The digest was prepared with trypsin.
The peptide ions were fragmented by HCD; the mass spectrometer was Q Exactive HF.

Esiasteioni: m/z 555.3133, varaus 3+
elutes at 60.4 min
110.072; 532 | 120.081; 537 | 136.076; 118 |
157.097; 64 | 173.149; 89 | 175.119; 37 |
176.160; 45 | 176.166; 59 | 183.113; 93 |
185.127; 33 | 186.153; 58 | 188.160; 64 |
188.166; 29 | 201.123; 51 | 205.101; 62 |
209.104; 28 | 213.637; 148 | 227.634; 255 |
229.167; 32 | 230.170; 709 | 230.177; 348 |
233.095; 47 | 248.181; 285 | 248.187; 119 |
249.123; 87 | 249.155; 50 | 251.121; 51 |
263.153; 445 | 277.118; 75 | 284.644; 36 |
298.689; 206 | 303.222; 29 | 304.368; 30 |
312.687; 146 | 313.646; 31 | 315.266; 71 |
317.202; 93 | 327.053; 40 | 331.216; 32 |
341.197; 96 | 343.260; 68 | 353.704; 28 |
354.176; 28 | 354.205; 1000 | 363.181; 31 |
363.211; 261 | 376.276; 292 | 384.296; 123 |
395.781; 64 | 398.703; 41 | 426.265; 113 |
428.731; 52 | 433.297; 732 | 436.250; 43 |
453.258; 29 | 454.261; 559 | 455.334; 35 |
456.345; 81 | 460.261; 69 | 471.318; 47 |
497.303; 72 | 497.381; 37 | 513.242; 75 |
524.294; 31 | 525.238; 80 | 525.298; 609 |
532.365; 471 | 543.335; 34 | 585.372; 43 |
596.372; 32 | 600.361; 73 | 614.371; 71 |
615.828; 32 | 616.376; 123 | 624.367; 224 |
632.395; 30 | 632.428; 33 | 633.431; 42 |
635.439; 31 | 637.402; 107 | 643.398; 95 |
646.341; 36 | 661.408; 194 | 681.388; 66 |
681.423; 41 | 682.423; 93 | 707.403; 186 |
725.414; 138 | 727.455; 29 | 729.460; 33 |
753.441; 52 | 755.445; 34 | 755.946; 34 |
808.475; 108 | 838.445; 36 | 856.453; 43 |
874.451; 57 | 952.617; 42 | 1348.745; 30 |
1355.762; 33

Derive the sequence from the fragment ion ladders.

With m/z 555.3133 and charge 3+, the precursor has a neutral mass of 1662.918 Da.

Take water plus a proton (19.018) as the start and read the y series from the C-terminus:
y1 376.276: +357.258 = K(+229.16)
y2 433.297: +57.021 = G
y3 532.365: +99.068 = V
y4 661.408: +129.043 = E
y5 808.475: +147.067 = F
How far from the last y ion to MH+? 855.45 = unidentified residues

Stepping through the b ions from the N-terminus, beginning from a proton (1.007):
b1 317.202: +316.195 = S with the terminal +229.16
b2 454.261: +137.059 = H
b3 525.298: +71.037 = A
b4 624.367: +99.069 = V
b5 725.414: +101.047 = T
b6 856.453: +131.039 = M

Match = [TMT6plex]-SHAVTMFEVGK[TMT6plex], mass (calc.) = 1662.917 Da.

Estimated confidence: 99%
Ions assigned: 354.205 = b(5)-18^2+, 433.297 = y(2), 230.170 = whole tag, 525.298 = b(3), 454.261 = b(2), 120.081 = immonium F, 110.072 = immonium H, 532.365 = y(3), 263.153 = b(3)^2+, 376.276 = y(1), 363.211 = b(5)^2+, 227.634 = b(2)^2+, 624.367 = b(4), 661.408 = y(4), 707.403 = b(5)-18, 312.687 = b(4)^2+, 725.414 = b(5), 426.265 = a(2), 808.475 = y(5), 643.398 = y(4)-18, 183.113 = int(VT-18), 317.202 = b(1), 249.123 = int(FE-28), 277.118 = int(FE), 497.303 = a(3), 157.097 = int(VG), 205.101 = int(TM-28), 428.731 = b(6)^2+, 201.123 = int(VT), 233.095 = int(TM), 856.453 = b(6), 436.250 = b(2)-18, 838.445 = b(6)-18, 596.372 = a(4), 209.104 = int(HA)